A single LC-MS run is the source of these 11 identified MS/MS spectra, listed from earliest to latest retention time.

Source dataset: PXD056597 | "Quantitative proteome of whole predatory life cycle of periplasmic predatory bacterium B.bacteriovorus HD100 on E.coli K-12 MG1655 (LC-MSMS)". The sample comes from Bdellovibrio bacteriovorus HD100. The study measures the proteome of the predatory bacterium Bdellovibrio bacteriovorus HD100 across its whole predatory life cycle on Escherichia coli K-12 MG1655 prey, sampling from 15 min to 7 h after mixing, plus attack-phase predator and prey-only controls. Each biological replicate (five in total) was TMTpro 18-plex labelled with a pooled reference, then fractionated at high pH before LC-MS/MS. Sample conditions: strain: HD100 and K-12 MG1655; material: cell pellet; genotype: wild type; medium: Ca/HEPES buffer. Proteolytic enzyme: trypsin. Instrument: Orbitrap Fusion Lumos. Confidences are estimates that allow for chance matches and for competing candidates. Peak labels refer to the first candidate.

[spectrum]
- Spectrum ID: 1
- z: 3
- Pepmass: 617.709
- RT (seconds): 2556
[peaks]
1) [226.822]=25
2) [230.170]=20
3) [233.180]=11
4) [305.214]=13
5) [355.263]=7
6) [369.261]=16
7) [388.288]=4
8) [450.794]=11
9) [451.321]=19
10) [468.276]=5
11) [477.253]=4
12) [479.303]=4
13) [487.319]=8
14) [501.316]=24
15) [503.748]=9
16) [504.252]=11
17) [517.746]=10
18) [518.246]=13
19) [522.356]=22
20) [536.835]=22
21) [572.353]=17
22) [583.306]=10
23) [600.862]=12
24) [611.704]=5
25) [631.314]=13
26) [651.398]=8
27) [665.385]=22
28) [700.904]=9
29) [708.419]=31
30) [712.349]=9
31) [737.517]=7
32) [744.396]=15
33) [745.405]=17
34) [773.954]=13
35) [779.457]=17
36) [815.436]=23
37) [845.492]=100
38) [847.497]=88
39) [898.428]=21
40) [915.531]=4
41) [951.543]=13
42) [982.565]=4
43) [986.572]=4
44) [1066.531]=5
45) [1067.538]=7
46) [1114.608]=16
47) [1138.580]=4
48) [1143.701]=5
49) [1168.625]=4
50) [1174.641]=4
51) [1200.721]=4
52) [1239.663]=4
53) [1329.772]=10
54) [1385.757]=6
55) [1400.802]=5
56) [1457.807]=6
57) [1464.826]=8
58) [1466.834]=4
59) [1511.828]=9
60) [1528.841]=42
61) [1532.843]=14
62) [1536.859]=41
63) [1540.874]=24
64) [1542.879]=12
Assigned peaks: [(451.321, "y1 +K[+304.2071]"), (522.356, "y2 +A"), (651.398, "y3 +E"), (708.419, "y4 +G"), (779.457, "y5 +A"), (951.543, "y7 +TA"), (1114.608, "y8 +Y"), (737.517, "b1 +[+304.2071]-K[+304.2071]"), (369.261, "b1^2"), (450.794, "b2^2 +Y"), (501.316, "b3^2 +T"), (536.835, "b4^2 +A"), (1143.701, "b5 +A"), (572.353, "b5^2"), (1200.721, "b6 +G"), (600.862, "b6^2"), (1329.772, "b7 +E"), (665.385, "b7^2"), (1400.802, "b8 +A"), (700.904, "b8^2"), (611.704, "precursor-18^3"), (305.214, "tag ion")]
Possible peptides:
1) [+304.2071]-K[+304.2071]YTAAGEAK[+304.2071], 99%
Molecular formula: C65[13C]21H142N14[15N]6O23
Explained intensity: 32%
Neutral mass: 1850.105 Da
Probable second peptide in the scan: [+304.2071]-YDEAGGHAINNIDR [z=3] - b2 583.306, y5 631.314, b3 712.349, y6 744.396, y7 815.436, y10 1066.531

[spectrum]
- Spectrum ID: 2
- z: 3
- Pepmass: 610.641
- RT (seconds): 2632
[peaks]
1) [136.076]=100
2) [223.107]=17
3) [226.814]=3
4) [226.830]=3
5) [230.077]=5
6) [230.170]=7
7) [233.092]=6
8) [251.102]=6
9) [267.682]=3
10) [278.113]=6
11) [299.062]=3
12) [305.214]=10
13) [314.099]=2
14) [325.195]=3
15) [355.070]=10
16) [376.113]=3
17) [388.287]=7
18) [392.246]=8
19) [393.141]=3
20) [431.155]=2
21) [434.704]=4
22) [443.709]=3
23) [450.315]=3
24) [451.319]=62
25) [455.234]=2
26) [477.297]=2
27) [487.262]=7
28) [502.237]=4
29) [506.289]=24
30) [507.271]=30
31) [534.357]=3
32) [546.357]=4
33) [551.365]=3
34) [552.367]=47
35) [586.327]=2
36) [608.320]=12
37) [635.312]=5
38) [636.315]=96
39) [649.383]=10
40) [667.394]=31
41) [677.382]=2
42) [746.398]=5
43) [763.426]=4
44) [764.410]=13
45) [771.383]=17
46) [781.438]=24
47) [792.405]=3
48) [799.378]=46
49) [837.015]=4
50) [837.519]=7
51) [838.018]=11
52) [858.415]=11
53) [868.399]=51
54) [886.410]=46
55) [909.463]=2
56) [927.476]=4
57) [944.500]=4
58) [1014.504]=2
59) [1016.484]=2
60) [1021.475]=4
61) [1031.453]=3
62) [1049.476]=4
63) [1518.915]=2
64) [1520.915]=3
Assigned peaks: [(451.319, "y1 +K[+304.2071]"), (552.367, "y2 +T"), (667.394, "y3 +D"), (781.438, "y4 +N"), (944.500, "y5 +Y"), (392.246, "b1 +[+304.2071]-S"), (507.271, "b2 +D"), (636.315, "b3 +E"), (799.378, "b4 +Y"), (886.410, "b5 +S"), (1049.476, "b6 +Y"), (534.357, "y2-18"), (267.682, "y2-18^2"), (649.383, "y3-18"), (325.195, "y3-18^2"), (763.426, "y4-18"), (764.410, "y4-17"), (927.476, "y5-17"), (1014.504, "y6-17"), (868.399, "b5-18"), (608.320, "a3"), (771.383, "a4"), (858.415, "a5"), (1021.475, "a6"), (223.107, "YS-28 internal"), (230.077, "ND internal"), (233.092, "YS-18 internal"), (251.102, "YS internal"), (278.113, "YN internal"), (393.141, "YND internal"), (136.076, "immonium Y"), (305.214, "tag ion")]
Possible peptides:
1) [+304.2071]-SDEYSYNDTK[+304.2071], 99%
Molecular formula: C67[13C]14H122N14[15N]4O29
Explained intensity: 82%
Neutral mass: 1828.901 Da

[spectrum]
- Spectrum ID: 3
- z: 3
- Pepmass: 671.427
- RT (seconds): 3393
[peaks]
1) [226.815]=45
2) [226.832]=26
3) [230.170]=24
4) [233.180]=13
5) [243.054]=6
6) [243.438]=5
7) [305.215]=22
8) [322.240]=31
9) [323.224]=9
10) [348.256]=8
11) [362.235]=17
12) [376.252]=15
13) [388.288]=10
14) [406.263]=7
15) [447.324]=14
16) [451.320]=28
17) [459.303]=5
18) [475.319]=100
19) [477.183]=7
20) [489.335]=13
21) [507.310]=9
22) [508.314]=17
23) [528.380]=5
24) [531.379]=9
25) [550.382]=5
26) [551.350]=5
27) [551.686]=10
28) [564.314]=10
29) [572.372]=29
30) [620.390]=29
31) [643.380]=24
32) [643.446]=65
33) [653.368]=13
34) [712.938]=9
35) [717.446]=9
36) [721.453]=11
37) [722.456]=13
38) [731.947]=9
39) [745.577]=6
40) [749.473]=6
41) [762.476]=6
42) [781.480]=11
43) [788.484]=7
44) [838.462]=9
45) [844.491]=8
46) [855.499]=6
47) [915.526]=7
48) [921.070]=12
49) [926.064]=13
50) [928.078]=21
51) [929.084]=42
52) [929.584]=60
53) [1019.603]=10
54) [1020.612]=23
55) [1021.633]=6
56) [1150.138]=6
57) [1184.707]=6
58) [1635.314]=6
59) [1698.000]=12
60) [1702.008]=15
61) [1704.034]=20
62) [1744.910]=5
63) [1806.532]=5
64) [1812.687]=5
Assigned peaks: [(451.320, "y1 +K[+304.2071]"), (550.382, "y2 +V"), (712.938, "y8^2"), (762.476, "y9^2 +V"), (376.252, "b1 +[+304.2071]-A"), (489.335, "b2 +L"), (717.446, "b4 +VE"), (788.484, "b5 +A"), (731.947, "b9^2"), (781.480, "b10^2 +V"), (348.256, "a1"), (305.215, "tag ion")]
Possible peptides:
1) [+304.2071]-ALVEAGNK[+304.2071]AVK[+304.2071], 90%
Molecular formula: C72[13C]21H161N17[15N]6O24
Explained intensity: 14%
Neutral mass: 2011.259 Da

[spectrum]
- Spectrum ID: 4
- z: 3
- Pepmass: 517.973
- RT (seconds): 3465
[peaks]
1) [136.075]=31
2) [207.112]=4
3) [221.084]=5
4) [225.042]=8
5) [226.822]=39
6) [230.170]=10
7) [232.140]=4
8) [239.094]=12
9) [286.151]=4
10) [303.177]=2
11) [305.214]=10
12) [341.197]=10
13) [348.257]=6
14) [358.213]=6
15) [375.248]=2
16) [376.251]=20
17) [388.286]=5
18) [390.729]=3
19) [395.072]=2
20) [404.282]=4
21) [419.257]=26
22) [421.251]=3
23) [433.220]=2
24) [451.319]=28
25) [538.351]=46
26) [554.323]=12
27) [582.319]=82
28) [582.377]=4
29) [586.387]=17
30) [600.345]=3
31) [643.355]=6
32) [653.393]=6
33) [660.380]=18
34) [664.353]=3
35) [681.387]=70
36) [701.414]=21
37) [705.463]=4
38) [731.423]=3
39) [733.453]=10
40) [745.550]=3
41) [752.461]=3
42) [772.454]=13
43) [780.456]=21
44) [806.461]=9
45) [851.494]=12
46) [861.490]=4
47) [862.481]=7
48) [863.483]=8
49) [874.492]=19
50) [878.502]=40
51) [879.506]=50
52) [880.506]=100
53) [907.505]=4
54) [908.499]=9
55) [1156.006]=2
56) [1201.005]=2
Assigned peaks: [(451.319, "y1 +K[+304.2071]"), (538.351, "y2 +S"), (701.414, "y3 +Y"), (772.454, "y4 +A"), (419.257, "b1 +[+304.2071]-N"), (582.319, "b2 +Y"), (681.387, "b3 +V"), (780.456, "b4 +V"), (851.494, "b5 +A"), (554.323, "a2"), (653.393, "a3"), (752.461, "a4"), (136.075, "immonium Y"), (305.214, "tag ion")]
Possible peptides:
1) [+304.2071]-NYVVAYSK[+304.2071], 99%
Molecular formula: C60[13C]14H116N12[15N]4O19
Explained intensity: 44%
Neutral mass: 1550.897 Da
Probable second peptide in the scan: [+304.2071]-APLFAGR [z=2] - y2 232.140, y3 303.177, b3 586.387, y6 660.380, b4 733.453

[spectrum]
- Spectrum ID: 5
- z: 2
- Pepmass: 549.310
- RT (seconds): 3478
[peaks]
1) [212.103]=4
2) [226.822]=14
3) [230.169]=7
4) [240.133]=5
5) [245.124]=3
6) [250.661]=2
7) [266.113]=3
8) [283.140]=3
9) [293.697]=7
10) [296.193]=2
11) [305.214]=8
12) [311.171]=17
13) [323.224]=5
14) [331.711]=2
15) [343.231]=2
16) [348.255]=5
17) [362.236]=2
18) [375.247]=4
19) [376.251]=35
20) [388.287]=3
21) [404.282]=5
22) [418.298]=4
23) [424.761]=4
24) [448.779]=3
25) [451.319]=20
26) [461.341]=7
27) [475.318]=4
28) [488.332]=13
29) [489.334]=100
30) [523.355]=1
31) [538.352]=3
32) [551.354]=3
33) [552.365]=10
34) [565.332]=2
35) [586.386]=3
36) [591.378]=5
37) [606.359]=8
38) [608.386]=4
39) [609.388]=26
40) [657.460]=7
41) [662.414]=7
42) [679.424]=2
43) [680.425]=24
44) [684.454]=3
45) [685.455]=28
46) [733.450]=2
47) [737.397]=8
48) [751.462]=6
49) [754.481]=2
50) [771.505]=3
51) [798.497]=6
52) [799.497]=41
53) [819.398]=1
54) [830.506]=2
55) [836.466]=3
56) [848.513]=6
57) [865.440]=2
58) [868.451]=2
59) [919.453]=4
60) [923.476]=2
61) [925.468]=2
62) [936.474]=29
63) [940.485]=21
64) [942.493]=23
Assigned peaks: [(362.236, "b1 +[+304.2071]-G"), (475.318, "b2 +L"), (606.359, "b3 +M"), (737.397, "b4 +M"), (836.466, "b5 +V"), (245.124, "y2-17"), (305.214, "tag ion")]
Possible peptides:
1) [+304.2071]-GLMMVSR, 85%
Molecular formula: C40[13C]7H85N11[15N]2O12S2
Explained intensity: 6%
Neutral mass: 1096.605 Da
Probable second peptide in the scan: [+304.2071]-AIPVNPAAGTK[+304.2071] [z=3] - y1 451.319, b2 489.334, y2 552.365, b3 586.386, y3 609.388, y4 680.425, b4 685.455, y5 751.462, b5 799.497, y6 848.513

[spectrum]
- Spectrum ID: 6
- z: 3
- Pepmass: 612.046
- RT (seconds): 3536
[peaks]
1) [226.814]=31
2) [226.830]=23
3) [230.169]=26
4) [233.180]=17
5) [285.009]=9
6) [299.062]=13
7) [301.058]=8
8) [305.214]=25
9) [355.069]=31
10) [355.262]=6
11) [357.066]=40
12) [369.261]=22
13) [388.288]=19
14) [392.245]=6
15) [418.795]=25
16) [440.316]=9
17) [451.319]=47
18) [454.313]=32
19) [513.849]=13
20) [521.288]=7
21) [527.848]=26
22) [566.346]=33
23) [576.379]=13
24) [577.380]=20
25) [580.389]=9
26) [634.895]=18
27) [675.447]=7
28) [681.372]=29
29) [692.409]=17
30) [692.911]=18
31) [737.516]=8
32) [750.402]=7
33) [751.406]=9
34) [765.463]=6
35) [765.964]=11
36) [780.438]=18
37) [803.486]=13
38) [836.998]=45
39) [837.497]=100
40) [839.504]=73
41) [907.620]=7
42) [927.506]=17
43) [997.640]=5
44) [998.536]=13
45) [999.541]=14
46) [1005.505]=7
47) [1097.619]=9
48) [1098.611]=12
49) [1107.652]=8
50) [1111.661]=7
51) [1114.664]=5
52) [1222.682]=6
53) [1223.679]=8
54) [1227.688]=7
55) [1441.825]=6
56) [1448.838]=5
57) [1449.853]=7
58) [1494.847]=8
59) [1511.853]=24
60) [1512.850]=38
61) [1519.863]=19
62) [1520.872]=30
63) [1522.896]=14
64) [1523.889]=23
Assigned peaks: [(451.319, "y1 +K[+304.2071]"), (566.346, "y2 +D"), (681.372, "y3 +D"), (780.438, "y4 +V"), (927.506, "y5 +F"), (998.536, "y6 +A"), (1097.619, "y7 +V"), (737.516, "b1 +[+304.2071]-K[+304.2071]"), (369.261, "b1^2"), (418.795, "b2^2 +V"), (907.620, "b3 +A"), (454.313, "b3^2"), (527.848, "b4^2 +F"), (577.380, "b5^2 +V"), (634.895, "b6^2 +D"), (692.409, "b7^2 +D"), (305.214, "tag ion"), (692.911, "b7^2 13C"), (999.541, "y6 13C")]
Possible peptides:
1) [+304.2071]-K[+304.2071]VAFVDDK[+304.2071], 99%
Molecular formula: C66[13C]21H143N13[15N]6O22
Explained intensity: 33%
Neutral mass: 1833.116 Da

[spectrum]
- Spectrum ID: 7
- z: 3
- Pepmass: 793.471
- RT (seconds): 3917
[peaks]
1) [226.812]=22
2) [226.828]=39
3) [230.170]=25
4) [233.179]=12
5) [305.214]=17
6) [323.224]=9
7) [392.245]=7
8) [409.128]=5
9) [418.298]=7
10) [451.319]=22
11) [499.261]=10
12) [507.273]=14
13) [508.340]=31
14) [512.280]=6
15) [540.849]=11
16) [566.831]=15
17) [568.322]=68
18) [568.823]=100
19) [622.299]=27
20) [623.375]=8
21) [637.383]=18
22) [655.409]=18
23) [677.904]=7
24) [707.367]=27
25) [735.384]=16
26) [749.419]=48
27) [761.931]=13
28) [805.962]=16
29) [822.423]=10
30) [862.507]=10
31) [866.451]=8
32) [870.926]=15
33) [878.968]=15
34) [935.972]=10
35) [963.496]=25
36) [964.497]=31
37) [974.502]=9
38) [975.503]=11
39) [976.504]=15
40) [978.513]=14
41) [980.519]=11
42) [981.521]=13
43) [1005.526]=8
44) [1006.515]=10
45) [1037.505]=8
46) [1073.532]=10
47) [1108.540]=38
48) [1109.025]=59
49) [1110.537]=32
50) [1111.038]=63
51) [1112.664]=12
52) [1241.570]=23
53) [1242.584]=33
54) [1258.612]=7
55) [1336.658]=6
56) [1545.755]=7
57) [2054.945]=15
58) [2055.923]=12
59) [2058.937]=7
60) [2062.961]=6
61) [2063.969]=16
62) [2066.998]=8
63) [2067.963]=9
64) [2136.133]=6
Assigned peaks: [(451.319, "y1 +K[+304.2071]"), (508.340, "y2 +G"), (655.409, "y3 +F"), (566.831, "b4^2"), (623.375, "b5^2 +I"), (749.419, "b7^2 +HD"), (805.962, "b8^2 +I"), (862.507, "b9^2 +L"), (305.214, "tag ion")]
Possible peptides:
1) [+304.2071]-HEK[+304.2071]EIHDILFGK[+304.2071], 90%
Molecular formula: C91[13C]21H179N21[15N]6O28
Explained intensity: 15%
Neutral mass: 2377.391 Da
Probable second peptide in the scan: [+304.2071]-SDDLLDYDIRNDEGK[+304.2071] [z=3] - b2 507.273, b3 622.299, y3 637.383, b4 735.384, y5 866.451, b6 963.496

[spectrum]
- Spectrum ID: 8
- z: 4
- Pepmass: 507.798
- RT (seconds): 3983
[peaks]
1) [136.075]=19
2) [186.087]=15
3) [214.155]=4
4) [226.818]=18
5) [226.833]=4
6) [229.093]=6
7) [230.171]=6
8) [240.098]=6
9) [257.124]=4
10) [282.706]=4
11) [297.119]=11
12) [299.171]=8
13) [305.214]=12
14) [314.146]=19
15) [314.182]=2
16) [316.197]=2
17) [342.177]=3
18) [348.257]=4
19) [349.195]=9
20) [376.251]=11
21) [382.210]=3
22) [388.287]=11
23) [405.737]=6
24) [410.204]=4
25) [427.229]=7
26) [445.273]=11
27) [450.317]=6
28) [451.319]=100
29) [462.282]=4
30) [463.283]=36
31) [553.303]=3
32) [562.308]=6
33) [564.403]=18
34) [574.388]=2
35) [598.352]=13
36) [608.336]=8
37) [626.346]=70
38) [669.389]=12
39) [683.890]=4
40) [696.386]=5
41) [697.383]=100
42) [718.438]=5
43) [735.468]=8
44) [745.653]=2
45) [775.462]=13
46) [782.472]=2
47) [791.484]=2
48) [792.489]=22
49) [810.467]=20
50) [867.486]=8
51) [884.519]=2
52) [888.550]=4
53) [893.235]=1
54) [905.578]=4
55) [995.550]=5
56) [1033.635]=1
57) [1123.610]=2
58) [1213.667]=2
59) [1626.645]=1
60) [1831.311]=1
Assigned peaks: [(451.319, "y1 +K[+304.2071]"), (564.403, "y2 +L"), (282.706, "y2^2"), (735.468, "y4 +GN"), (792.489, "y5 +G"), (905.578, "y6 +I"), (1033.635, "y7 +Q"), (376.251, "b1 +[+304.2071]-A"), (463.283, "b2 +S"), (626.346, "b3 +Y"), (697.383, "b4 +A"), (810.467, "b5 +I"), (867.486, "b6 +G"), (995.550, "b7 +Q"), (1123.610, "b8 +Q"), (718.438, "y4-17"), (775.462, "y5-17"), (888.550, "y6-17"), (445.273, "b2-18"), (608.336, "b3-18"), (348.257, "a1"), (598.352, "a3"), (669.389, "a4"), (782.472, "a5"), (186.087, "GQ internal"), (229.093, "GGN internal"), (257.124, "QQ internal"), (299.171, "IGQ internal"), (314.146, "GQQ internal"), (342.177, "IGGN internal"), (427.229, "IGQQ internal"), (136.075, "immonium Y"), (305.214, "tag ion")]
Possible peptides:
1) [+304.2071]-ASYAIGQQIGGNLK[+304.2071], 99%
Molecular formula: C78[13C]14H152N20[15N]4O26
Explained intensity: 82%
Neutral mass: 2027.163 Da

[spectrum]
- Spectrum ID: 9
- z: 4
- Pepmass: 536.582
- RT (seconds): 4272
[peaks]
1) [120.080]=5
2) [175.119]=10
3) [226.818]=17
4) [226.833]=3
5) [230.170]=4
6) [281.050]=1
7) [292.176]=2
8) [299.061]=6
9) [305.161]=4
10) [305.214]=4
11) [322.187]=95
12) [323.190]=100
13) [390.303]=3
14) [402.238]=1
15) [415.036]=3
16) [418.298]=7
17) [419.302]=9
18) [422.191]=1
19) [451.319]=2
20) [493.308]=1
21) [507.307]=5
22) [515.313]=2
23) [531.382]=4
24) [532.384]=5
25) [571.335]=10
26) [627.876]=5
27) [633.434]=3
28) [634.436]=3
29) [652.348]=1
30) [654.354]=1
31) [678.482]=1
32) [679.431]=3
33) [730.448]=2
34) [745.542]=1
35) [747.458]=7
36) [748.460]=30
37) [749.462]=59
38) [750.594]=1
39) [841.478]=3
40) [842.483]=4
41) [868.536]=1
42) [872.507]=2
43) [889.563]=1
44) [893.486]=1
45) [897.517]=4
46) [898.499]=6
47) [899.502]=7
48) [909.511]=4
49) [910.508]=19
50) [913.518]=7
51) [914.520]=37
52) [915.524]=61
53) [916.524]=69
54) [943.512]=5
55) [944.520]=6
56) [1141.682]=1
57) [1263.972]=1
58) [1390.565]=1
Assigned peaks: [(451.319, "y1 +K[+304.2071]"), (679.431, "y3 +VE"), (889.563, "y5 +PI"), (402.238, "b5^2"), (507.307, "b7^2 +PI"), (571.335, "b8^2 +Q"), (627.876, "b9^2 +I"), (305.214, "tag ion")]
Possible peptides:
1) [+304.2071]-SRPSAPIQIPIVEK[+304.2071], 90%
Molecular formula: C85[13C]14H169N21[15N]4O26
Explained intensity: 5%
Neutral mass: 2142.299 Da

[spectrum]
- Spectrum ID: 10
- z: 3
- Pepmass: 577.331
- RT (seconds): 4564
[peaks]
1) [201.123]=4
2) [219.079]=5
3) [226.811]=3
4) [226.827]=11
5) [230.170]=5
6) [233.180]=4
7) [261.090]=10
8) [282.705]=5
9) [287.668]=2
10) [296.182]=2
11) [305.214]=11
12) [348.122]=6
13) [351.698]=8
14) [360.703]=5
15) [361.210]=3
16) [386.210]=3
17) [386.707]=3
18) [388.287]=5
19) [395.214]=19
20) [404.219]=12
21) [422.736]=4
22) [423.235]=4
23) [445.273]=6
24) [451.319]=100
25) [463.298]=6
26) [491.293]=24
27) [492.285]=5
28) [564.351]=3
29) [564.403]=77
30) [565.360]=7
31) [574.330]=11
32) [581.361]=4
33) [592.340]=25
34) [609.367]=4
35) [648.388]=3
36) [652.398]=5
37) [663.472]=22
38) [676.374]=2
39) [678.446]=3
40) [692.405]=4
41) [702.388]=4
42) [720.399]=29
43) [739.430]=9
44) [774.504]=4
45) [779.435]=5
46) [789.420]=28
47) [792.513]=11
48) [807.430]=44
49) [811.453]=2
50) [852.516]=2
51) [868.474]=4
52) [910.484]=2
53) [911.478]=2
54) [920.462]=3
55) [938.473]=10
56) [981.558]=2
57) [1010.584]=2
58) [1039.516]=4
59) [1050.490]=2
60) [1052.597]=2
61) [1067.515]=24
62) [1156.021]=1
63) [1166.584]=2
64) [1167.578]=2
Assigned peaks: [(451.319, "y1 +K[+304.2071]"), (564.403, "y2 +L"), (282.705, "y2^2"), (663.472, "y3 +V"), (792.513, "y4 +E"), (1010.584, "y6 +SM"), (491.293, "b1 +[+304.2071]-W"), (592.340, "b2 +T"), (720.399, "b3 +Q"), (807.430, "b4 +S"), (938.473, "b5 +M"), (1067.515, "b6 +E"), (1166.584, "b7 +V"), (774.504, "y4-18"), (574.330, "b2-18"), (702.388, "b3-18"), (789.420, "b4-18"), (920.462, "b5-18"), (1050.490, "b6-17"), (463.298, "a1"), (564.351, "a2"), (692.405, "a3"), (779.435, "a4"), (1039.516, "a6"), (219.079, "SM internal"), (261.090, "ME internal"), (348.122, "SME internal"), (305.214, "tag ion"), (1167.578, "b7 13C")]
Possible peptides:
1) [+304.2071]-WTQSMEVLK[+304.2071], 99%
Molecular formula: C66[13C]14H130N14[15N]4O21S
Explained intensity: 75%
Neutral mass: 1728.971 Da
Probable second peptide in the scan: [+304.2071]-YIASIEALNK[+304.2071] [z=3] - y2 565.360, b2 581.361, b3 652.398, y3 678.446, b4 739.430, b5 852.516, b6 981.558, b7 1052.597

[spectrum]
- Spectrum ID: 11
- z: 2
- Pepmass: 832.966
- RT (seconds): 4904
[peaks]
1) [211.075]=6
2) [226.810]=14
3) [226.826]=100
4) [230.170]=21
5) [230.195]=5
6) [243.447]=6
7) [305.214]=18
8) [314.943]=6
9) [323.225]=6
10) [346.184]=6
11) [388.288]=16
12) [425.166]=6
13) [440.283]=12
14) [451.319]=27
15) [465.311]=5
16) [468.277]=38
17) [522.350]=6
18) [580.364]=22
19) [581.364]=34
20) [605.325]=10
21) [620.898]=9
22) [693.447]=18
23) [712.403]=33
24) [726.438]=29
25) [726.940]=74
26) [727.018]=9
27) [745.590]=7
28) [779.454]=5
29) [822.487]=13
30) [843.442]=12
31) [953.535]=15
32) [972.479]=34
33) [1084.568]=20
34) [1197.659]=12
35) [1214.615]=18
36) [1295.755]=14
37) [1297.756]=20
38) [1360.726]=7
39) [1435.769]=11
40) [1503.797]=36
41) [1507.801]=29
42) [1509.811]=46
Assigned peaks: [(451.319, "y1 +K[+304.2071]"), (580.364, "y2 +E"), (693.447, "y3 +I"), (822.487, "y4 +E"), (953.535, "y5 +M"), (1084.568, "y6 +M"), (1197.659, "y7 +L"), (468.277, "b1 +[+304.2071]-Y"), (581.364, "b2 +L"), (712.403, "b3 +M"), (843.442, "b4 +M"), (972.479, "b5 +E"), (1214.615, "b7 +IE"), (440.283, "a1"), (305.214, "tag ion")]
Possible peptides:
1) [+304.2071]-YLMMEIEK[+304.2071], 99%
Molecular formula: C63[13C]14H127N11[15N]4O20S2
Explained intensity: 39%
Neutral mass: 1663.917 Da